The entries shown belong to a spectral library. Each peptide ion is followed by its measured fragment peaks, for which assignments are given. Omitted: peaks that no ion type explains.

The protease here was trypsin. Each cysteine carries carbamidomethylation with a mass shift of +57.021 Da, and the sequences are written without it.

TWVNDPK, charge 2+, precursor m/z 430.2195
130.087 45 y1-NH3
147.115 129 y1
159.093 46 imm(W)
226.152 155 y2-H2O
227.139 34 y2-NH3
230.076 59 ND internal
244.165 999 y2
260.143 530 a2
288.132 175 b2
329.143 49 VND internal
359.197 60 y3
456.202 15 y4-NH3
473.235 42 y4
572.293 170 y5
758.371 46 y6
Conf.: 99%